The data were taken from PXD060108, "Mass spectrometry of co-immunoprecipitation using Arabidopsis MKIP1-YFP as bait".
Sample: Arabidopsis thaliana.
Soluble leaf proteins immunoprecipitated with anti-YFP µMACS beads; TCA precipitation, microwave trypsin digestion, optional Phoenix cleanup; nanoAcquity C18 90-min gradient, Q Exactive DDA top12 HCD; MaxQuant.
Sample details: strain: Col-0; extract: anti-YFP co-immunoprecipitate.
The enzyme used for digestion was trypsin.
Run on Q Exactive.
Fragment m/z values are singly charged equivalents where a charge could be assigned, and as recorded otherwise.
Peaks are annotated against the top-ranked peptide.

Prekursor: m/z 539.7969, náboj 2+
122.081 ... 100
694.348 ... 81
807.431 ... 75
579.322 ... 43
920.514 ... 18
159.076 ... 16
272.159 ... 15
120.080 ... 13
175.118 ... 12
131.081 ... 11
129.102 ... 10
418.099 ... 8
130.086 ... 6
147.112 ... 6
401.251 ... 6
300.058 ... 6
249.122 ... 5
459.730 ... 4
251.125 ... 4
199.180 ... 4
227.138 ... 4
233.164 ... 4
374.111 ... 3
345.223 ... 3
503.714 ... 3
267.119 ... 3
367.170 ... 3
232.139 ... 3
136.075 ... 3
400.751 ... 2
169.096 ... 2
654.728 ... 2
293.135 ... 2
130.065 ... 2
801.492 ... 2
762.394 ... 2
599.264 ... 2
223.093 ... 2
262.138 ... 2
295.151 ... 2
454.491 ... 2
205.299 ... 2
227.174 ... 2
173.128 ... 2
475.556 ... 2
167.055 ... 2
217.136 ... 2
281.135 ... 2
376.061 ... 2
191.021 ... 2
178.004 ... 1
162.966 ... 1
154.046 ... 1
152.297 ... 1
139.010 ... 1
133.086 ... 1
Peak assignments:
120.080: imm. F
131.081: a2
159.076: b2
175.118: y1
199.180: int. LL-CO
227.174: int. LL
232.139: y2
272.159: b3
345.223: y3
579.322: y5
694.348: y6
807.431: y7
920.514: y8
Rank 1: SALLDSFLGR
Confidence: high, 99%
Other possibilities: nothing close
Formula: C48H79N13O15; Calculated mass: 1077.5819 Da; Share of listed intensity explained: 56%; Backbone bonds with an ion: 7 of 9; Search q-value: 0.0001; Precursor neutral mass: 1077.579 Da; Order not fixed by the main ion series: S1-A2, S6-F7